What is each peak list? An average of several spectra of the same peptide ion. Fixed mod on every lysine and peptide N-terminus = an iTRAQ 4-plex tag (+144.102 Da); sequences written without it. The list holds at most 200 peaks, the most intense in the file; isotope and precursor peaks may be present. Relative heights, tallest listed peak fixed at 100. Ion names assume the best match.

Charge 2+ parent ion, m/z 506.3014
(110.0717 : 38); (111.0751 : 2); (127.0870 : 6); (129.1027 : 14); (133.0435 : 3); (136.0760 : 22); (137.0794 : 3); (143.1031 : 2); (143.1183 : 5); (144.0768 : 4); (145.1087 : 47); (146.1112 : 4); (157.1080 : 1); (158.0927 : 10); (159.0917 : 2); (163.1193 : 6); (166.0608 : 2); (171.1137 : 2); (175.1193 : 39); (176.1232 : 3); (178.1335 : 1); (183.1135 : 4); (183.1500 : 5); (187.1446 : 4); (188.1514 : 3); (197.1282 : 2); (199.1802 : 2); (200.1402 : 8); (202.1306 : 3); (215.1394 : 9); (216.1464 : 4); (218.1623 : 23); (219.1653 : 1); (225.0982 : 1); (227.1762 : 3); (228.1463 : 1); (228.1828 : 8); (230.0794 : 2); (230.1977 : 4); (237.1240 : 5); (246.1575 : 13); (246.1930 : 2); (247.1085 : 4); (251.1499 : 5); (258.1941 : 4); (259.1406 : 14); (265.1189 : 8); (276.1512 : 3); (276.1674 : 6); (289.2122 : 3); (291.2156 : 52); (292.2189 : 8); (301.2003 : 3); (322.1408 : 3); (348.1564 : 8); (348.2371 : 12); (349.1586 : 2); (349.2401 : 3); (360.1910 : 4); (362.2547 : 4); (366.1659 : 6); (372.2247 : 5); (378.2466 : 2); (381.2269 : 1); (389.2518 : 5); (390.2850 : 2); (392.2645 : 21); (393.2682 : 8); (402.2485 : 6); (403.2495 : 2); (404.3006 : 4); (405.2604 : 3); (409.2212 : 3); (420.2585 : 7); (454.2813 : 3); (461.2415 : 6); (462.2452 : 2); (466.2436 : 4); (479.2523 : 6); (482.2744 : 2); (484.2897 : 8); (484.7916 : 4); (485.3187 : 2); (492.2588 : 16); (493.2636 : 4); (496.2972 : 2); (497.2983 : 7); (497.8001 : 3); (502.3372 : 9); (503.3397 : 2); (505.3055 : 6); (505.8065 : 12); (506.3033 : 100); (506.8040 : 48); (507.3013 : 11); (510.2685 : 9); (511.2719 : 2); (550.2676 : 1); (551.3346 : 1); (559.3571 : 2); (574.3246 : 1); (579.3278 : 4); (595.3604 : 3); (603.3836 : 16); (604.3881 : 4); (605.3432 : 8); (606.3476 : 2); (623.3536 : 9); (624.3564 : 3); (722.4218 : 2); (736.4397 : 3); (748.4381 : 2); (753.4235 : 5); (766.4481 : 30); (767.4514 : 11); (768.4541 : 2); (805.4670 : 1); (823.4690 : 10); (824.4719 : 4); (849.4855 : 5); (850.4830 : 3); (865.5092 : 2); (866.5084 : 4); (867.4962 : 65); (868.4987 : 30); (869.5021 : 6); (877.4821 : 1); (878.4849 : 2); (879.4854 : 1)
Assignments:
m/z 175.1193: y1
m/z 276.1674: y2
m/z 389.2518: y3
m/z 502.3372: y4
m/z 603.3836: y5
m/z 766.4481: y6
m/z 246.1575: b1
m/z 409.2212: b2
m/z 510.2685: b3
m/z 623.3536: b4
m/z 736.4397: b5
m/z 157.1080: y1-H2O
m/z 158.0927: y1-NH3
m/z 259.1406: y2-NH3
m/z 372.2247: y3-NH3
m/z 748.4381: y6-H2O
m/z 492.2588: b3-H2O
m/z 605.3432: b4-H2O
m/z 218.1623: a1
m/z 381.2269: a2
m/z 482.2744: a3
m/z 595.3604: a4
m/z 497.2983: parent-H2O++
m/z 506.3033: parent++
m/z 136.0760: Imm-Y
m/z 145.1087: intact tag
m/z 137.0794: Imm-Y M+1
m/z 146.1112: intact tag M+1
m/z 176.1232: y1 M+1
m/z 219.1653: a1 M+1
m/z 493.2636: b3-H2O M+1
m/z 497.8001: parent-H2O++ M+1
m/z 503.3397: y4 M+1
m/z 506.8040: parent++ M+1
m/z 507.3013: parent++ M+2
m/z 511.2719: b3 M+1
m/z 604.3881: y5 M+1
m/z 606.3476: b4-H2O M+1
m/z 624.3564: b4 M+1
m/z 767.4514: y6 M+1
m/z 768.4541: y6 M+2
Top candidate: TYTLITR
Est. probability: 0.99
PTMs: only the fixed ones
Chemical formula: C43[13C]3H78N11[15N]O13
Calculated monoisotopic mass: 1010.5882 Da
Intensity explained: 48%
Residues whose order the peaks leave open: none

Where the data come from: Sample source (organism): Plasmodium falciparum. The spectra were recorded with HCD fragmentation.